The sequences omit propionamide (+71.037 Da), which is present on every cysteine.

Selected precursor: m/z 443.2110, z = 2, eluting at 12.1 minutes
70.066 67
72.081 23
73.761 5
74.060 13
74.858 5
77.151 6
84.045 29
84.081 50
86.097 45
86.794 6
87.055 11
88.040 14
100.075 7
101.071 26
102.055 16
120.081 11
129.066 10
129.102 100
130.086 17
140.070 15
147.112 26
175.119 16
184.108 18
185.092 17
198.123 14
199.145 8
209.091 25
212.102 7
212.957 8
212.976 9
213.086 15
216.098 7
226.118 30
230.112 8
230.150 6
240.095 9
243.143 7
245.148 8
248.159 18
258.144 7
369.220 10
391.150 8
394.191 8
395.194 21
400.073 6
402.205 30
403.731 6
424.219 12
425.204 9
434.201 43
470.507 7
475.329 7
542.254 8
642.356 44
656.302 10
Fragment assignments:
y1 +K 147.112
y2 +T 248.159
y3 +M[Oxidation] 395.194
y5 +NF 656.302
b2 +QT 230.112
y1-H2O 129.102
y1-NH3 130.086
y2-H2O 230.150
b2-H2O 212.102
b2-NH3 213.086
a1 101.071
parent-H2O(2+) 434.201
immonium T 74.060
immonium Q-NH3 84.045
immonium K-NH3 84.081
immonium N 87.055
immonium F 120.081
Rank 1: QTNFM[Oxidation]TK
Assignment confidence: high
Molecular formula: C37H60N10O13S | Calculated monoisotopic mass: 884.4062 Da | Explained intensity: 42% | Precursor neutral mass: 884.407 Da | Order not shown by the fragments: Q1-T2, N3-F4

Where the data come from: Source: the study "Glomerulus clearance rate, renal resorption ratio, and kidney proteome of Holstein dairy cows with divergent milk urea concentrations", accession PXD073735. Species sampled: Bos taurus. The sample: strain: German Holstein; material: kidney cortex and medulla; medium: total mixed ration, 15% crude protein. Protease for the digest: trypsin. The data come from Q Exactive HF.